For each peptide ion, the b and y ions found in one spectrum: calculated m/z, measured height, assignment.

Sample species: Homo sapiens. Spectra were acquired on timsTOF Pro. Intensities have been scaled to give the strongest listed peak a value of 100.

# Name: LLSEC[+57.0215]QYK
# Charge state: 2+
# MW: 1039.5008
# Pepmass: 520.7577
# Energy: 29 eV
310.18 / 14 [y2]
438.23 / 9 [y3]
443.25 / 25 [b4]
598.27 / 21 [y4]
727.31 / 9 [y5]
814.34 / 100 [y6]
894.40 / 7 [b7]
927.42 / 16 [y7]
END

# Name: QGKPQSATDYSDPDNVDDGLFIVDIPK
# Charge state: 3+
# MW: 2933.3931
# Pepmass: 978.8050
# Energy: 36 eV
244.17 / 35 [y2]
357.25 / 53 [y3]
472.28 / 48 [y4]
539.29 / 34 [b5]
571.34 / 57 [y5]
639.78 / 38 [b12++]
684.43 / 32 [y6]
688.31 / 100 [b13++]
802.84 / 58 [b15++]
828.93 / 33 [y15++]
831.50 / 26 [y7]
852.38 / 67 [b16++]
886.44 / 47 [y16++]
995.92 / 39 [b19++]
1011.49 / 54 [y18++]
1076.50 / 18 [b10]
1116.63 / 9 [y10]
1163.53 / 34 [b11]
1182.53 / 33 [b22++]
1231.66 / 18 [y11]
1311.12 / 21 [y24++]
1346.12 / 33 [b25++]
END

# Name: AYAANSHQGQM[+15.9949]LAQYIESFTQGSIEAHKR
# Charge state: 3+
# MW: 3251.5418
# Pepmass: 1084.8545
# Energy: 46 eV
306.14 / 54 [b3]
440.27 / 36 [y3]
491.22 / 41 [b5]
511.31 / 45 [y4]
513.28 / 21 [y9++]
514.73 / 85 [b10++]
563.80 / 65 [y10++]
588.25 / 98 [b11++]
640.35 / 28 [y5]
644.79 / 91 [b12++]
680.31 / 11 [b13++]
680.85 / 72 [y12++]
715.32 / 21 [b7]
744.34 / 51 [b14++]
745.37 / 76 [y13++]
801.92 / 22 [y14++]
825.87 / 50 [b15++]
840.47 / 37 [y7]
843.37 / 44 [b8]
883.45 / 52 [y15++]
897.49 / 38 [y8]
946.93 / 64 [b17++]
947.48 / 50 [y16++]
982.99 / 57 [y17++]
1025.55 / 26 [y9]
1028.45 / 100 [b10]
1126.60 / 28 [y10]
1177.08 / 39 [y20++]
1178.54 / 10 [b21++]
1205.59 / 29 [y21++]
1207.05 / 60 [b22++]
1269.62 / 57 [y22++]
1273.66 / 63 [y11]
1360.70 / 51 [y12]
1381.67 / 47 [y24++]
1407.15 / 58 [b26++]
1438.69 / 80 [y25++]
1487.67 / 28 [b14]
1489.74 / 31 [y13]
1539.72 / 35 [b28++]
END

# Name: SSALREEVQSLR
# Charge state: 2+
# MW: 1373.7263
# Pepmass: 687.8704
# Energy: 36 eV
246.11 / 55 [b3]
359.19 / 56 [b4]
375.24 / 63 [y3]
503.29 / 55 [y4]
515.29 / 11 [b5]
602.36 / 57 [y5]
644.34 / 66 [b6]
731.40 / 53 [y6]
773.38 / 100 [b7]
860.45 / 50 [y7]
872.45 / 56 [b8]
1000.51 / 24 [b9]
1087.54 / 39 [b10]
1200.62 / 10 [b11]
1200.67 / 20 [y10]
END

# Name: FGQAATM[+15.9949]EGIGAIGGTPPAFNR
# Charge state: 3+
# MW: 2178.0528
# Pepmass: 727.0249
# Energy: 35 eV
333.16 / 38 [b3]
351.19 / 79 [y6++]
404.19 / 34 [b4]
430.22 / 19 [y8++]
436.23 / 22 [y3]
475.23 / 59 [b5]
507.27 / 50 [y4]
576.28 / 18 [b6]
604.32 / 30 [y5]
701.37 / 100 [y6]
723.31 / 21 [b7]
728.88 / 7 [y15++]
802.42 / 37 [y7]
852.36 / 55 [b8]
859.44 / 34 [y8]
909.38 / 34 [b9]
916.46 / 63 [y9]
1022.46 / 28 [b10]
1079.48 / 30 [b11]
1100.58 / 17 [y11]
1150.52 / 34 [b12]
1157.61 / 34 [y12]
1263.60 / 26 [b13]
END

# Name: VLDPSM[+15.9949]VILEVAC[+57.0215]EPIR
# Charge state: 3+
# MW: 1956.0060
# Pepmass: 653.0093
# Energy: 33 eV
288.20 / 14 [y2]
328.19 / 14 [b3]
337.67 / 55 [y5++]
385.26 / 31 [y3]
512.27 / 29 [b5]
514.30 / 6 [y4]
659.31 / 7 [b6]
674.33 / 62 [y5]
723.38 / 49 [y12++]
745.37 / 92 [y6]
758.38 / 49 [b7]
815.42 / 26 [y14++]
844.43 / 40 [y7]
871.46 / 28 [b8]
872.93 / 29 [y15++]
973.48 / 26 [y8]
984.54 / 23 [b9]
1086.56 / 100 [y9]
1113.59 / 46 [b10]
1199.65 / 26 [y10]
END

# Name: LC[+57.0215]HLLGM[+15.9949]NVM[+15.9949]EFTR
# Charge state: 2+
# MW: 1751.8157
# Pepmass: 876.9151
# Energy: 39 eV
411.18 / 98 [b3]
524.26 / 85 [b4]
637.35 / 100 [b5]
694.37 / 44 [b6]
699.31 / 15 [y5]
841.41 / 27 [b7]
912.42 / 59 [y7]
1116.48 / 24 [y9]
1229.57 / 33 [y10]
1342.65 / 26 [y11]
END

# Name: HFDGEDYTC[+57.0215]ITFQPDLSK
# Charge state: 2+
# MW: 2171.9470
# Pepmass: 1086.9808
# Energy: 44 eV
285.13 / 49 [b2]
347.23 / 39 [y3]
400.16 / 11 [b3]
462.26 / 27 [y4]
559.31 / 84 [y5]
586.23 / 100 [b5]
687.37 / 85 [y6]
701.25 / 70 [b6]
864.32 / 80 [b7]
935.48 / 10 [y8]
965.36 / 72 [b8]
1125.39 / 41 [b9]
1238.48 / 26 [b10]
1339.53 / 41 [b11]
1614.65 / 23 [b13]
END

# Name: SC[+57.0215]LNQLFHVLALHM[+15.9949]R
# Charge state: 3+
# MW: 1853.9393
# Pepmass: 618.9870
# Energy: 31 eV
248.07 / 75 [b2]
361.15 / 60 [b3]
459.21 / 57 [y3]
496.78 / 60 [y8++]
550.27 / 80 [b9++]
570.31 / 12 [y9++]
572.30 / 78 [y4]
603.26 / 46 [b5]
626.85 / 40 [y10++]
643.33 / 69 [y5]
690.88 / 87 [y11++]
698.87 / 100 [b12++]
716.34 / 76 [b6]
747.90 / 66 [y12++]
756.42 / 90 [y6]
804.45 / 83 [y13++]
855.49 / 46 [y7]
992.55 / 82 [y8]
1252.70 / 87 [y10]
1283.66 / 30 [b11]
END